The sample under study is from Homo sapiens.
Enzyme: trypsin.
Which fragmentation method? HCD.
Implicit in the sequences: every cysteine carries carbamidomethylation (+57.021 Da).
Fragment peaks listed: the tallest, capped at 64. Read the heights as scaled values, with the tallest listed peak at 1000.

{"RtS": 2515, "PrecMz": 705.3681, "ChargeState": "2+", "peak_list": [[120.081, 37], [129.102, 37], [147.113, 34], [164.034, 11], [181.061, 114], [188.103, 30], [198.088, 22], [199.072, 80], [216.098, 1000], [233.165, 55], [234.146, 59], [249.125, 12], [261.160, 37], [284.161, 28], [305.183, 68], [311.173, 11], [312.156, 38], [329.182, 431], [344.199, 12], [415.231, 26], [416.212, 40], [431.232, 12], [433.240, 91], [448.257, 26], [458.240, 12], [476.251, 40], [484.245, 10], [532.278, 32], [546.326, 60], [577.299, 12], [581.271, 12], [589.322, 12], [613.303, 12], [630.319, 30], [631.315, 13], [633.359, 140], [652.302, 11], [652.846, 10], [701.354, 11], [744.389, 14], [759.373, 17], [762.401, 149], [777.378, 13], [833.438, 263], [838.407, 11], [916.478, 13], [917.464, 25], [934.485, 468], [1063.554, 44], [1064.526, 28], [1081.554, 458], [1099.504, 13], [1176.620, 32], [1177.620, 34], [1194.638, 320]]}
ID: SQLFTAESLQASK
Reliability: almost certain, 99%
Elemental formula: C61H100N16O22; Calculated monoisotopic mass: 1408.7198 Da; Precursor mass error: +1.3 ppm; Protein match: Protein FAM184A (FAM184A, Q8NB25); Taxon: Homo sapiens; Observed mass: 1408.722 Da; Stretches of unproven order: S1-Q2
Labelled peaks:
216.098 → b2
934.485 → y9
1081.554 → y10
329.182 → b3
1194.638 → y11
833.438 → y8
762.401 → y7
633.359 → y6
433.240 → y4
199.072 → b2-NH3
305.183 → y3
546.326 → y5
234.146 → y2
233.165 → internal-LF-CO
1063.554 → y10-H2O
416.212 → y4-NH3
476.251 → b4
312.156 → b3-NH3
261.160 → internal-LF
120.081 → immonium F
129.102 → y1-H2O
147.113 → y1
1177.620 → y11-NH3
532.278 → y10-H2O++
1176.620 → y11-H2O
188.103 → a2
630.319 → b6-H2O
1064.526 → y10-NH3
415.231 → y4-H2O
448.257 → a4
917.464 → y9-NH3
198.088 → b2-H2O
759.373 → b7-H2O
744.389 → y7-H2O
916.478 → y9-H2O
777.378 → b7
631.315 → b6-NH3
458.240 → b4-H2O
577.299 → b5
249.125 → internal-FT
311.173 → b3-H2O
652.846 → y12-H2O++